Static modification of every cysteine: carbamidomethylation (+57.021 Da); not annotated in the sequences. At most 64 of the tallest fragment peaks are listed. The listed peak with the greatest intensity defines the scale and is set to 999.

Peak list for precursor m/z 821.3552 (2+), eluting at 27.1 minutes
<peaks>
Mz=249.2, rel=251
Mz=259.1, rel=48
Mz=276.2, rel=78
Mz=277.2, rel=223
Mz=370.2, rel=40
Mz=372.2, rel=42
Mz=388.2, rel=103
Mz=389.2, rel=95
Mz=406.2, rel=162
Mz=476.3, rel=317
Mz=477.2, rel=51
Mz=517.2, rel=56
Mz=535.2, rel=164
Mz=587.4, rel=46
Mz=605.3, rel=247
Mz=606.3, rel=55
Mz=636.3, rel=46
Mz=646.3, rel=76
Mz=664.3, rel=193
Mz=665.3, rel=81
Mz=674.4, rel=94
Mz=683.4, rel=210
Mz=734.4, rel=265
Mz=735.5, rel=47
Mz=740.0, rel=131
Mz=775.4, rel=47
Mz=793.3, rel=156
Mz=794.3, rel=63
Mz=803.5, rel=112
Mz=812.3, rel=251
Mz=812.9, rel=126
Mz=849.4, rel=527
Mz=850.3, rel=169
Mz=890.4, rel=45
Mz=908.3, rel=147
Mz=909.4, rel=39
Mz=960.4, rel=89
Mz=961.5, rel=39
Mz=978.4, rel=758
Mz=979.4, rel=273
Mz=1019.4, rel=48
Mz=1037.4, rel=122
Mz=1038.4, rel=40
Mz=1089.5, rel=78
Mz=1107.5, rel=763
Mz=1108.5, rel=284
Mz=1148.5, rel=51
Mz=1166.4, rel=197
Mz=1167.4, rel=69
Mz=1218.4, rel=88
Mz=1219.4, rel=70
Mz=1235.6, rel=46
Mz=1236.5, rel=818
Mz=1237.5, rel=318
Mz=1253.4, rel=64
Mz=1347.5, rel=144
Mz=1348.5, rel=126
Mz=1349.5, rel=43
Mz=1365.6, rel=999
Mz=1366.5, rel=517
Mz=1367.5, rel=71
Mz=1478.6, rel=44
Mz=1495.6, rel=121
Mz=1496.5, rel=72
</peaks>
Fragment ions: 1365.6 [y11]; 1236.5 [y10]; 1107.5 [y9]; 978.4 [y8]; 849.4 [y7]; 1237.5 [y10 isotope]; 476.3 [y4]; 1108.5 [y9 isotope]; 979.4 [y8 isotope]; 734.4 [y6]; 249.2 [a2]; 812.3 [precursor-H2O++]; 605.3 [y5]; 277.2 [b2]; 683.4 [y11++]; 1166.4 [b9]; 664.3 [b5]; 850.3 [y7 isotope]; 535.2 [b4]; 406.2 [b3]; 793.3 [b6]; 908.3 [b7]; 1347.5 [y11-H2O]; 740.0 [y12++]; 1037.4 [b8]; 1495.6 [b12]; 388.2 [b3-H2O]; 389.2 [y3]; 674.4 [y11-H2O++]; 960.4 [y8-H2O]; 1218.4 [y10-H2O]; 665.3 [b5 isotope]; 276.2 [y2]; 1089.5 [y9-H2O]; 646.3 [b5-H2O]; 1496.5 [b12 isotope]; 1167.4 [b9 isotope]; 1253.4 [b10]; 794.3 [b6 isotope]; 517.2 [b4-H2O]; 606.3 [y5 isotope]; 477.2 [y4 isotope]; 1148.5 [b9-H2O]; 1019.4 [b8-H2O]; 775.4 [b6-H2O]; 735.5 [y6 isotope]; 587.4 [y5-H2O]; 636.3 [a5]; 1235.6 [b10-H2O]; 890.4 [b7-H2O]; 1478.6 [y12]; 372.2 [y3-NH3]; 1038.4 [b8 isotope]; 909.4 [b7 isotope]
Peptide: YLEEEEDEESLEK
Match confidence: 0.99
Modifications: none
Intensity explained: 89%
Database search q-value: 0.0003
Neutral mass: 1640.696 Da
Specificity: one end was not made by the enzyme

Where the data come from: Conditions of this sample: run type: standard; material: synthetic tryptic peptide pool. The instrument was Orbitrap Fusion ETD, and the fragmentation method was CID. The fragment scans are low resolution (about ±0.5 m/z). Sample: chemically synthesised peptides.